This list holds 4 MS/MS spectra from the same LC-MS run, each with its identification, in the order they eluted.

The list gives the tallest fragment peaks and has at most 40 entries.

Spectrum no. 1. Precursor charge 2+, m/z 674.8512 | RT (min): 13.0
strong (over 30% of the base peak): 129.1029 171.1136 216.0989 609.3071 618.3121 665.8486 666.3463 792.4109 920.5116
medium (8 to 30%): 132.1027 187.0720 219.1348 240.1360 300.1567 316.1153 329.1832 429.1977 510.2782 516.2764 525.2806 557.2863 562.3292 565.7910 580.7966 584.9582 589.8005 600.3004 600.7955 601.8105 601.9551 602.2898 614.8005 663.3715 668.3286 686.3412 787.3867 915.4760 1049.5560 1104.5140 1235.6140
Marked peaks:
- y1, 132.1027
- y2, 219.1348
- y5, 562.3292
- y6, 663.3715
- y7, 792.4109
- y8, 920.5116
- y9, 1049.5560
- y9 2+, 525.2806
- y10 2+, 589.8005
- y11, 1235.6140
- y11 2+, 618.3121
- b2, 171.1136
- b3, 300.1567
- b4, 429.1977
- b6, 686.3412
- b7, 787.3867
- b8, 915.4760
- b10 2+, 565.7910
- b11 2+, 609.3071
- y3-H2O, 329.1832
- y9-H2O 2+, 516.2764
- y10-H2O 2+, 580.7966
- b6-H2O, 668.3286
- b11-H2O 2+, 600.3004
- b11-NH3 2+, 600.7955
- p-H2O 2+, 665.8486
- p-NH3 2+, 666.3463
- int. GE, 187.0720
- int. SQ, 216.0989
- int. GEE, 316.1153
Peptide: IGEEKETKSQSL (confidence 0.99)
Modified residues: none
Elemental formula: C56H97N15O23
Error: -0.2 ppm

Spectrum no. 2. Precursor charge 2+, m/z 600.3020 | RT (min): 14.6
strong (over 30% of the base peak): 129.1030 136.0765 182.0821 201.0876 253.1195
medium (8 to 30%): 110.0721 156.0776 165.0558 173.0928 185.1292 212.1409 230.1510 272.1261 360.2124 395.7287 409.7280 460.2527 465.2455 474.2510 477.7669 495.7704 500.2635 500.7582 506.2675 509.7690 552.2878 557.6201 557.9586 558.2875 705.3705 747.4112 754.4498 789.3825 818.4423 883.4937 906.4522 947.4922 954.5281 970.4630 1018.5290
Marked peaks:
- y1, 182.0821
- y2, 253.1195
- y8, 970.4630
- b2, 230.1510
- b6, 747.4112
- b7, 818.4423
- b7 2+, 409.7280
- b8, 947.4922
- b8 2+, 474.2510
- b9, 1018.5290
- b9 2+, 509.7690
- b2-H2O, 212.1409
- b7-CH4SO, 754.4498
- b8-CH4SO, 883.4937
- b8-H2O 2+, 465.2455
- b9-CH4SO, 954.5281
- b9-H2O 2+, 500.7582
- int. AE-CO, 173.0928
- int. IA, 185.1292
- int. AE, 201.0876
- int. AEA, 272.1261
- imm(Y), 136.0765
Peptide: TKM[Oxidation]KEIAEAY (confidence 0.99)
Modified residues: oxidation on M3
Elemental formula: C52H86N12O18S
Error: -0.8 ppm

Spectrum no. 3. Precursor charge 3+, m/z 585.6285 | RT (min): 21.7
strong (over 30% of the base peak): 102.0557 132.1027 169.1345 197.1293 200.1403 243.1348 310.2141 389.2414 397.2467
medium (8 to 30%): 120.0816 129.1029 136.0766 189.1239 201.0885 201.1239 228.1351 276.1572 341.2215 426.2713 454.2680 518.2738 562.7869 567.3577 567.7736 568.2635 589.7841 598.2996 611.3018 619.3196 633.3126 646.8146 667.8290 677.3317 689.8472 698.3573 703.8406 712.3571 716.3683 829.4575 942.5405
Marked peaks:
- y1, 132.1027
- b4, 518.2738
- b11 2+, 633.3126
- b13 2+, 712.3571
- y2-H2O, 243.1348
- b10-H2O 2+, 567.7736
- b10-NH3 2+, 568.2635
- b12-H2O 2+, 667.8290
- b13-NH3 2+, 703.8406
- imm(E), 102.0557
- imm(F), 120.0816
- imm(Y), 136.0766
Peptide: RVFDKDGNGYISAAEL (confidence 0.90)
Modified residues: none
Elemental formula: C77H119N21O26
Error: +0.1 ppm

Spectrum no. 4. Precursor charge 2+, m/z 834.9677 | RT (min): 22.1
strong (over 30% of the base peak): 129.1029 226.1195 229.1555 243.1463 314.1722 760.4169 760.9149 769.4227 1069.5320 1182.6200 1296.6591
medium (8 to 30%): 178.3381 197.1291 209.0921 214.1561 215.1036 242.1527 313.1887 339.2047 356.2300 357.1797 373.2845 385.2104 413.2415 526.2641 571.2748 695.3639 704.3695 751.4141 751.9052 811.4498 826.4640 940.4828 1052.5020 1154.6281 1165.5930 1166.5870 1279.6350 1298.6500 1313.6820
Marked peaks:
- y3, 373.2845
- b2, 242.1527
- b3, 313.1887
- b7, 811.4498
- b8, 940.4828
- b9, 1069.5320
- b10, 1182.6200
- b11, 1296.6591
- b13 2+, 769.4227
- b9-NH3, 1052.5020
- b9-H2O 2+, 526.2641
- b10-NH3, 1165.5930
- b11-NH3, 1279.6350
- b12-NH3 2+, 704.3695
- b13-H2O 2+, 760.4169
- b13-NH3 2+, 760.9149
- a2, 214.1561
- a10, 1154.6281
- p-NH3 2+, 826.4640
- int. NK, 243.1463
- int. LNK, 356.2300
- int. ELN, 357.1797
- b10-NH3 isotope, 1166.5870
Peptide: QLAIRNDEELNKLL (confidence 0.99)
Modified residues: none
Elemental formula: C72H125N21O24
Error: +0.1 ppm

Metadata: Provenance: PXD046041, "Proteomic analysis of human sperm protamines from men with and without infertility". The material is from Homo sapiens. The study assesses protamine isoforms and post-translational modifications in human sperm to find how they differ in infertile men with reduced sperm motility or low sperm count. Sperm from fertile normozoospermic men, infertile asthenozoospermic men and infertile oligoasthenoteratozoospermic men were analysed by top-down and bottom-up LC-MS. These bottom-up runs digest gel-isolated protamine bands with trypsin, chymotrypsin or elastase. Hypotonic sperm lysis, reduction/alkylation, HCl acid extraction and TCA precipitation of protamines; SDS-PAGE protamine 1/2 bands digested with trypsin, chymotrypsin or elastase; nanoLC C18 30 min gradient, Orbitrap Fusion Lumos data-dependent MS/MS. Conditions of this sample: material: sperm; extract: acid-extracted protamines, gel bands of protamine 1 and 2. Protease for the digest: chymotrypsin. The mass spectrometer used for acquisition was Orbitrap Fusion Lumos.